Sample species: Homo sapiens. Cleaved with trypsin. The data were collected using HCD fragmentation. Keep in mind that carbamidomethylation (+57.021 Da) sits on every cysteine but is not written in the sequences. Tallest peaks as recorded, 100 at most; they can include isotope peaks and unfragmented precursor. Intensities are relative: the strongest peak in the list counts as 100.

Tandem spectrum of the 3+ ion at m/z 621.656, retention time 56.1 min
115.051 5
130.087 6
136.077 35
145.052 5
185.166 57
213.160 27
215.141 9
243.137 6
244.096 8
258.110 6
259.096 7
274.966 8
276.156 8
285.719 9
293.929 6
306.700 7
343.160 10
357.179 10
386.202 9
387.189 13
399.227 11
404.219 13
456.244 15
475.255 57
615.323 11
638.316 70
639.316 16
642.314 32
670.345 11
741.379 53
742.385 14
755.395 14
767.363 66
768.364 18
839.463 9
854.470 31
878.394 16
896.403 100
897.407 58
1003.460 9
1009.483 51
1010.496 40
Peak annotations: 276.156 -> y2 +EK, 404.219 -> y3 +Q, 475.255 -> y4 +A, 638.316 -> y5 +Y, 767.363 -> y6 +E, 896.403 -> y7 +E, 1009.483 -> y8 +L, 213.160 -> b2 +VL, 456.244 -> b5 +GGE, 670.345 -> b7 +VD, 741.379 -> b8 +A, 854.470 -> b9 +L, 130.087 -> y1-17, 386.202 -> y3-18, 387.189 -> y3-17, 878.394 -> y7-18, 185.166 -> a2, 115.051 -> int(GG), 258.110 -> int(QE), 259.096 -> int(EE), 343.160 -> int(GGEV), 357.179 -> int(LGGE), 399.227 -> int(VDAL), 136.077 -> imm Y, 639.316 -> y5 isotope, 742.385 -> b8 isotope, 768.364 -> y6 isotope, 897.407 -> y7 isotope
Rank 1: VLGGEVDALLEEYAQEK
ID confidence: 0.99
Modifications: none; Chemical formula: C82H131N19O30; Intensity explained: 82%; Cleavages seen: 11 of 16; Protein: RecQ-mediated genome instability protein 1 (RMI1, Q9H9A7); Protein positions: 189-205; Taxon: Homo sapiens